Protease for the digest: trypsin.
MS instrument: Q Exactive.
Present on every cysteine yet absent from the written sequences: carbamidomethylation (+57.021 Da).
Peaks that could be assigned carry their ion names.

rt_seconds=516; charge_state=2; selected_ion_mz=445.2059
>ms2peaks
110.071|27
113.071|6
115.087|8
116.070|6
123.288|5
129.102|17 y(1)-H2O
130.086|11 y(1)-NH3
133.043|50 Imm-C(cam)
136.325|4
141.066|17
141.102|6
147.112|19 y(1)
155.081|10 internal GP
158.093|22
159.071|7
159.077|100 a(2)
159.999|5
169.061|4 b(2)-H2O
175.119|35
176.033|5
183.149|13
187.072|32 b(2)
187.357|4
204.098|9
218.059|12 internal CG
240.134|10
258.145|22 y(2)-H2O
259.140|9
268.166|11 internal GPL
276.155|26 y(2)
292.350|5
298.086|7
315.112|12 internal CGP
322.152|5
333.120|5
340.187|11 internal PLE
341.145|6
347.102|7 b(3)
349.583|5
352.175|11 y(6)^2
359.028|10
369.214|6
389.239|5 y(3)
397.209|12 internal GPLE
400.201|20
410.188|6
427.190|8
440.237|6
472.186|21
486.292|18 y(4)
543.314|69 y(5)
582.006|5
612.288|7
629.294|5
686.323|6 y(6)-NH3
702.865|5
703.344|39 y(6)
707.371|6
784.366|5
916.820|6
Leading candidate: DACGPLEK (very high)
PTMs: only the fixed ones
Elemental formula: C36H60N10O14S
Calculated monoisotopic mass: 888.4011 Da
Explained intensity: 59%
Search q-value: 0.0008